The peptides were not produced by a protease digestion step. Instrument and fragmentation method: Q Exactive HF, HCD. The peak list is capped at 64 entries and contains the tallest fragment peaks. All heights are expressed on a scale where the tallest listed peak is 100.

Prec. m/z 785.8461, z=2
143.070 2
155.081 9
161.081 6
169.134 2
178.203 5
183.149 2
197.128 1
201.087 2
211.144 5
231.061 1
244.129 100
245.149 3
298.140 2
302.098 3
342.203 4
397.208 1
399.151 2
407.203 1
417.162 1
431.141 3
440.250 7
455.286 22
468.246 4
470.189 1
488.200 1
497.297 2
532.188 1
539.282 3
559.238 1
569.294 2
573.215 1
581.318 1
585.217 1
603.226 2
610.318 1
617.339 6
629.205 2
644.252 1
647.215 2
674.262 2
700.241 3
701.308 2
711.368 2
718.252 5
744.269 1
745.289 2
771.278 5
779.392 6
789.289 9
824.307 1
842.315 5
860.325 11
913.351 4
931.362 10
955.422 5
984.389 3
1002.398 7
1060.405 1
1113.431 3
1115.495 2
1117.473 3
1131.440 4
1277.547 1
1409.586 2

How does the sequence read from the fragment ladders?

A precursor at m/z 785.8461 with charge 2+ means a neutral mass of 1569.678 Da.

y series, read from the C-terminus, beginning at water plus a proton (19.018):
y? 244.129: +225.111 = a gap consistent with P + Q
y? 440.250: +196.121 = a gap consistent with P + V
y? 569.294: +129.044 = E
y? 711.368: +142.074 = maybe A + A
MH+ exceeds the last y ion by 859.32, corresponding to a gap, not read here

For the b series, read from the N-terminus and start from a proton (1.007):
b2 231.061: +230.054 = maybe D + D
b3 302.098: +71.037 = A
b4 431.141: +129.043 = E
b5 532.188: +101.047 = T
b6 647.215: +115.027 = D
b7 718.252: +71.037 = A
b8 789.289: +71.037 = A
b9 860.325: +71.036 = A
b10 931.362: +71.037 = A
b11 1002.398: +71.036 = A
b12 1131.440: +129.042 = E

Result: [230.054 Da]AETDAAAAAE[196.121 Da][225.111 Da], incomplete where a mass is shown.

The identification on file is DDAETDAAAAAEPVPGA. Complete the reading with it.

The gap of 230.054 is DD, calculated 230.054.
The gap of 196.121 is PV, calculated 196.121.
The gap of 225.111 is PGA, calculated 225.111.
Calculated mass 1569.679 Da; observed 1569.678 Da.

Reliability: 99%
Peak assignments:
155.081,internal PG
169.134,internal PV-CO
197.128,internal PV
201.087,internal AE
231.061,b2
244.129,y3
298.140,internal AEP
302.098,b3
397.208,internal AEPV
417.162,internal DAET
431.141,b4
440.250,y5
532.188,b5
569.294,y6
629.205,b6-H2O
647.215,b6
700.241,b7-H2O
711.368,y8
718.252,b7
771.278,b8-H2O
789.289,b8
842.315,b9-H2O
860.325,b9
913.351,b10-H2O
931.362,b10
984.389,b11-H2O
1002.398,b11
1113.431,b12-H2O
1131.440,b12